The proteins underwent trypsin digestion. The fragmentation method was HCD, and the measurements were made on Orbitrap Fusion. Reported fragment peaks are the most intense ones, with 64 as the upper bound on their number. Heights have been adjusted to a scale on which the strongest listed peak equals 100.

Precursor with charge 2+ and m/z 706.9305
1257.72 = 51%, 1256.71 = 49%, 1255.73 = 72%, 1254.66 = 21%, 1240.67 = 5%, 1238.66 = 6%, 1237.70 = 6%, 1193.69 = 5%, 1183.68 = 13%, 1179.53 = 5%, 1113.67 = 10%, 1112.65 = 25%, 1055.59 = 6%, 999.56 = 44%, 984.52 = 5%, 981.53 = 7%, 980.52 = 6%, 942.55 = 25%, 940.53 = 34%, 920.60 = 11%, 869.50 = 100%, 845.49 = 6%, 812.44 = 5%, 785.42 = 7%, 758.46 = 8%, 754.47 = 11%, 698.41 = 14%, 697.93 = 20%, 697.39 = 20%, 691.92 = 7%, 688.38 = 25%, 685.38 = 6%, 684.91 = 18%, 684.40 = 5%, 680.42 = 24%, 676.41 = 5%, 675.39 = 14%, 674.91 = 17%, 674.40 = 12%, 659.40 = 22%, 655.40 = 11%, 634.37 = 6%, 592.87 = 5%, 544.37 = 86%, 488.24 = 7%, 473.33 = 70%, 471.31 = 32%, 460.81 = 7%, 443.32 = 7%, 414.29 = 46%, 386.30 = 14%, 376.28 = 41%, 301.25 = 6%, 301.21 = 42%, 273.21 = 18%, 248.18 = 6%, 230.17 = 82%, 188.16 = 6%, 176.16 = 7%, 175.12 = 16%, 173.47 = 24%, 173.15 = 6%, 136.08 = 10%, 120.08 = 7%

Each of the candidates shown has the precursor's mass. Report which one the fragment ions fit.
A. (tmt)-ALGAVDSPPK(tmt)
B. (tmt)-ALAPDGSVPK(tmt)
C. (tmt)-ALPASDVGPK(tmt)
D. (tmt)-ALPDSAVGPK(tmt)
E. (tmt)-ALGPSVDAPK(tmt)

E. Count of matched b and y ions: 9 for A, 7 for B, 7 for C, 7 for D and 16 for E.

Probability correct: 0.99
Ions assigned:
ion	m/z
b7	869.50
y3	544.37
tag ion	230.17
y2	473.33
b2	414.29
y8	999.56
b1	301.21
y1	376.28
b8	940.53
b3	471.31
y9	1112.65
y7	942.55
y4	659.40
precursor-H2O(2+)	697.93
a1	273.21
a2	386.30
precursor-NH3(2+)	698.41
b6	754.47
b5	655.40
y5	758.46
a3	443.32
y6	845.49